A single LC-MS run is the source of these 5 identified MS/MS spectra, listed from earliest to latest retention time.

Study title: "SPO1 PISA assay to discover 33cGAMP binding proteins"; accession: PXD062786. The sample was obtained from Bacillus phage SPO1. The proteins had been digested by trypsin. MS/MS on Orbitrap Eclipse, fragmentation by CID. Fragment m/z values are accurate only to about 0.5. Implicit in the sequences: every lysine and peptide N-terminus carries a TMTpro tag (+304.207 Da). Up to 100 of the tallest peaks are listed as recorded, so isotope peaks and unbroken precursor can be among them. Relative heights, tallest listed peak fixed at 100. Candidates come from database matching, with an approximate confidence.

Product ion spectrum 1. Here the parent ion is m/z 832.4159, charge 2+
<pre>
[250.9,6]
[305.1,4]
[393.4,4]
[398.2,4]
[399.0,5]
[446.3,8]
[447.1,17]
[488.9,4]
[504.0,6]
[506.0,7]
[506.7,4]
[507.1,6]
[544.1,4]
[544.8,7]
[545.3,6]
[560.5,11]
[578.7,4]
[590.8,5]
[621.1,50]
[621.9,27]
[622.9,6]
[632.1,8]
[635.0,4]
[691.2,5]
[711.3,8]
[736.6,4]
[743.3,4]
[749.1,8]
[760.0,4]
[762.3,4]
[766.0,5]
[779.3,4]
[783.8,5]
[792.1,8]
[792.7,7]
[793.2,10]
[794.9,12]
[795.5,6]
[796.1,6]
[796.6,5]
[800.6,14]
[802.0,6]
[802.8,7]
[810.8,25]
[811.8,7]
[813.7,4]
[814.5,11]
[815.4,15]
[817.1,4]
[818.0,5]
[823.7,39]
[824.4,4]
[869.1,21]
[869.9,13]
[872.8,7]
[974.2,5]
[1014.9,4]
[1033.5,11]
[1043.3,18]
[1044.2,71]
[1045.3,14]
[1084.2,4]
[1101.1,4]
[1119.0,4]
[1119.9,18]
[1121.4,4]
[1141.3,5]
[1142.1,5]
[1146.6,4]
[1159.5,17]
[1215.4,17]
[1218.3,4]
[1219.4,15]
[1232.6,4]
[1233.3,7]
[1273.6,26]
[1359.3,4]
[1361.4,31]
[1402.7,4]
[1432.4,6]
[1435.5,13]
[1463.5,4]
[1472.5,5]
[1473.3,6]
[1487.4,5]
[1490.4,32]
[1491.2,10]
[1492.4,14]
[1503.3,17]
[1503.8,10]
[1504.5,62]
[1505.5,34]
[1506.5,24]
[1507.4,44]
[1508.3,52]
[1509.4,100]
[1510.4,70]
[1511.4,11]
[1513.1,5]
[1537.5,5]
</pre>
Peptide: SNDTFYSLQER
Confidence: fairly high, 90%
Other possibilities: nothing close
Mods: only the fixed ones
Formula: C66[13C]7H111N17[15N]2O25
Backbone bonds with an ion: 5 of 10
Order taken from the database: S1-N2, T4-F5, S7-L8, Q9-R11
Annotation: 632.1: y5, 398.2: y6^2, 1043.3: y8, 506.0: b2, 621.1: b3, 869.1: b5, 1232.6: b8, 1141.3: y9-NH3, 1215.4: b8-NH3, 1472.5: b10-NH3, 621.9: b3+i, 869.9: b5+i

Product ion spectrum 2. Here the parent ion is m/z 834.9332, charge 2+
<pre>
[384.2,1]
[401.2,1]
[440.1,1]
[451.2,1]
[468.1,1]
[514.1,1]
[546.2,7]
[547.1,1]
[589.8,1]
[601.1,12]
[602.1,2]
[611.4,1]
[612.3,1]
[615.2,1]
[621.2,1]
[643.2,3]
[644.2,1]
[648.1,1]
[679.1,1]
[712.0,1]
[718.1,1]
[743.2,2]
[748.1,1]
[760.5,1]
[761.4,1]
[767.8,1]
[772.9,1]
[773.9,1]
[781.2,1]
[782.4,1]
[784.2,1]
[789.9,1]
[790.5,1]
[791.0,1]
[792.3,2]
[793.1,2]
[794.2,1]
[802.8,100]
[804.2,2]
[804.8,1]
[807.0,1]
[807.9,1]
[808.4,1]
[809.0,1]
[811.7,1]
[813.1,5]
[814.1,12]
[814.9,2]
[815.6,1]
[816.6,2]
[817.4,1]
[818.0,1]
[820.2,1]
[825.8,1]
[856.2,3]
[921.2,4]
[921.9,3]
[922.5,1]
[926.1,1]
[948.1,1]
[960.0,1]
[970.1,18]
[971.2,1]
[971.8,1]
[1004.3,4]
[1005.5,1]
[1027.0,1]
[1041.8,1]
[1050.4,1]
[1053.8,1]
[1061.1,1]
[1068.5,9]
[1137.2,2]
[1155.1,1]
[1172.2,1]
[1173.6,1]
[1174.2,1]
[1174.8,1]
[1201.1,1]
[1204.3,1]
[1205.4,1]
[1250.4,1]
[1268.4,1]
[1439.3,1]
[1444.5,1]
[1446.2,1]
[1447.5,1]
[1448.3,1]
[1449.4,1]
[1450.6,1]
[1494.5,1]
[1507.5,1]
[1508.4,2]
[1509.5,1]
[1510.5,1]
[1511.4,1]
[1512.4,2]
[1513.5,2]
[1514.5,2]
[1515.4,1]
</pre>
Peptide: YM(ox)QLPDSLPER
Confidence: fairly high, 90%
Other possibilities: nothing close
Mods: oxidation on M2
Formula: C67[13C]7H118N16[15N]2O23S
Backbone bonds with an ion: 2 of 10
Order taken from the database: Y1-L4, P5-D6, S7-R11
Annotation: 601.1: y5, 813.1: y7, 856.2: b4, 1068.5: b6, 602.1: y5+i

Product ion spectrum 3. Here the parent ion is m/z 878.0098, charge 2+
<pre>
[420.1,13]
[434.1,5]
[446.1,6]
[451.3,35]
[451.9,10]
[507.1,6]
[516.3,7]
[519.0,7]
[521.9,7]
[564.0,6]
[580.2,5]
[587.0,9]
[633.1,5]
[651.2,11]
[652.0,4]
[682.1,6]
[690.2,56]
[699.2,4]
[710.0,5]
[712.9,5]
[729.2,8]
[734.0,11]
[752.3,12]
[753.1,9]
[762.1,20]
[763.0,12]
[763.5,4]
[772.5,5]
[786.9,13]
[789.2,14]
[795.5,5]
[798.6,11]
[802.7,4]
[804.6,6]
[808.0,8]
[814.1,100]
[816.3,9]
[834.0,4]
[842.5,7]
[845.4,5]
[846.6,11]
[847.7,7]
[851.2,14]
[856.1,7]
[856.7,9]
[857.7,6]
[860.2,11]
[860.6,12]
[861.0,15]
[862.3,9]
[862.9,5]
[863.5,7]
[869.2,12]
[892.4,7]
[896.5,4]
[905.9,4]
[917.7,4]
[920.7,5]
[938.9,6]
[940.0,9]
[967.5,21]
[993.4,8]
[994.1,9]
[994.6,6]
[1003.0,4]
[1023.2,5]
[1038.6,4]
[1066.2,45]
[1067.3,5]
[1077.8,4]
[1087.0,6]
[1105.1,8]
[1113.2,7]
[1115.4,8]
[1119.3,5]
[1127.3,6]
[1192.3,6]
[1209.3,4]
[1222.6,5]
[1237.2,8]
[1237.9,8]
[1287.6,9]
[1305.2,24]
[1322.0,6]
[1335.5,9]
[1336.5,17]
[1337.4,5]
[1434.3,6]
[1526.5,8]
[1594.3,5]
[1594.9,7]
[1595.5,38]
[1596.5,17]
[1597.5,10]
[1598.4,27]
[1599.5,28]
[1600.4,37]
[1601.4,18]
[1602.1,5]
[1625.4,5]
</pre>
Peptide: DVGGELQTSIK
Confidence: fairly high, 90%
Other possibilities: nothing close
Mods: only the fixed ones
Formula: C64[13C]14H133N15[15N]4O25
Backbone bonds with an ion: 7 of 10
Order taken from the database: L6-Q7, S9-I10
Annotation: 451.3: y1, 651.2: y3, 752.3: y4, 993.4: y6, 1335.5: y10, 420.1: b1, 519.0: b2, 633.1: b4, 762.1: b5, 434.1: y1-NH3, 1287.6: b10-NH3, 869.2: parent-H2O^2, 763.0: b5+i

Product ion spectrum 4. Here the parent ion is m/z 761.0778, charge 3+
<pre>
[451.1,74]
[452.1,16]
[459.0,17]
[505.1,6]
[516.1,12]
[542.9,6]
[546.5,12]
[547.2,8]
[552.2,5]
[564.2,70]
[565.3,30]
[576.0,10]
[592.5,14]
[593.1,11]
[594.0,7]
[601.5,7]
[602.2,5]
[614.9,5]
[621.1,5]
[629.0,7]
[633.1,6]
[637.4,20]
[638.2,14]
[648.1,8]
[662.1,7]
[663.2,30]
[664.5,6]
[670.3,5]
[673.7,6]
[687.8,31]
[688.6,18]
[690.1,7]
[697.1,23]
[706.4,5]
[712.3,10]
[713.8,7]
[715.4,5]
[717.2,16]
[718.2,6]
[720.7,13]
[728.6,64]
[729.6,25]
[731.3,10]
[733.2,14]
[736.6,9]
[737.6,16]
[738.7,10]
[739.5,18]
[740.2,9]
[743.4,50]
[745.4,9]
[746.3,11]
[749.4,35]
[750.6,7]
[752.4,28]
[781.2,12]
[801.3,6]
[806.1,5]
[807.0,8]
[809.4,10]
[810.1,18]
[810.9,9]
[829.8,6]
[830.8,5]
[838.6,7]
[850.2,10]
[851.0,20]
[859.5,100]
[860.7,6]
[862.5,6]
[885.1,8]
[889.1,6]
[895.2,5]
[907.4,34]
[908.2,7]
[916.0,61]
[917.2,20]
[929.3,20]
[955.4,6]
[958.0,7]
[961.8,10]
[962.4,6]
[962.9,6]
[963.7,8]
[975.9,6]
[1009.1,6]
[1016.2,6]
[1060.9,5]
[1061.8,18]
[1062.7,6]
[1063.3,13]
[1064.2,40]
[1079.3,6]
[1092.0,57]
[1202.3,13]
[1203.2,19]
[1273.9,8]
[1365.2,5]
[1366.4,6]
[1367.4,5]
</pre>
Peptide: SYDFAQSVATDEVLK
Confidence: high, 99%
Other possibilities: nothing close
Mods: only the fixed ones
Formula: C90[13C]14H163N19[15N]4O33
Backbone bonds with an ion: 11 of 14
Order taken from the database: S1-D3, Q6-S7
Annotation: 451.1: y1, 564.2: y2, 663.2: y3, 907.4: y5, 1079.3: y7, 697.1: y10^2, 733.2: y11^2, 670.3: b3, 552.2: b7^2, 1202.3: b8, 637.4: b9^2, 687.8: b10^2, 745.4: b11^2, 810.1: b12^2, 859.5: b13^2, 916.0: b14^2, 547.2: y2-NH3, 452.1: y1+i, 565.3: y2+i, 908.2: y5+i

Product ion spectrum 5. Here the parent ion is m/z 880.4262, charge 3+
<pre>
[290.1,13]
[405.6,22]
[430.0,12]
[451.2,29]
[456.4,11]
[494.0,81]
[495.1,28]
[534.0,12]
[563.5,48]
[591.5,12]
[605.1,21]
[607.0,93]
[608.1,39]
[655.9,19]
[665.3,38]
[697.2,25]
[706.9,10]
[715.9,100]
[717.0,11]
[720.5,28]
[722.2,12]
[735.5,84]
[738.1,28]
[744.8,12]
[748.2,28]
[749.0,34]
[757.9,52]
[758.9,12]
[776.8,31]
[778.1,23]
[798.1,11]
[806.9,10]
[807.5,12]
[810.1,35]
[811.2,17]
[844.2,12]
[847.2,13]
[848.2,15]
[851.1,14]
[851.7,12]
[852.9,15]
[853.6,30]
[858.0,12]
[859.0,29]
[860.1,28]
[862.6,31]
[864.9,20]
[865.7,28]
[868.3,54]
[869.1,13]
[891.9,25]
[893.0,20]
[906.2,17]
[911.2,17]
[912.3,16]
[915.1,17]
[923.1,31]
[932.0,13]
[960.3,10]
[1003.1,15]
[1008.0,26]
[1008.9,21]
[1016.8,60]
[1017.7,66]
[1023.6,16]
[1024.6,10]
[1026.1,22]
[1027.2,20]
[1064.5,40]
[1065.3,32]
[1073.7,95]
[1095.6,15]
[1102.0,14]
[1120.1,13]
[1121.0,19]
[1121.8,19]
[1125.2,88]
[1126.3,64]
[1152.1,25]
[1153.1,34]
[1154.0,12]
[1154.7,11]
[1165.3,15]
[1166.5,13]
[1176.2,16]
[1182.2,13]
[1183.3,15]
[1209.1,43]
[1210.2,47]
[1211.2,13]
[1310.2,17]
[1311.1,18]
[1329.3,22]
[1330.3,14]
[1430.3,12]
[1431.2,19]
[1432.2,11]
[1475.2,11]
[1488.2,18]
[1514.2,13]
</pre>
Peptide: GTAYITDVGM(ox)TGPYDGILGM(ox)DR
Confidence: high, 99%
Other possibilities: nothing close
Mods: oxidation on M10 and oxidation on M20
Formula: C107[13C]7H180N26[15N]2O39S2
Backbone bonds with an ion: 14 of 21
Order taken from the database: G1-A3, P13-G16, M20-R22
Annotation: 494.0: y4, 607.0: y5, 1152.1: y10, 1209.1: y11, 605.1: y11^2, 1310.2: y12, 1514.2: y14, 757.9: y14^2, 807.5: y15^2, 864.9: y16^2, 915.1: y17^2, 534.0: b3, 697.2: b4, 810.1: b5, 911.2: b6, 1026.1: b7, 1125.2: b8, 1182.2: b9, 1329.3: b10, 1430.3: b11, 715.9: b11^2, 960.3: b16^2, 1016.8: b17^2, 1073.7: b18^2, 1102.0: b19^2, 1064.5: b18-H2O^2, 495.1: y4+i, 608.1: y5+i, 811.2: b5+i, 1126.3: b8+i, 1330.3: b10+i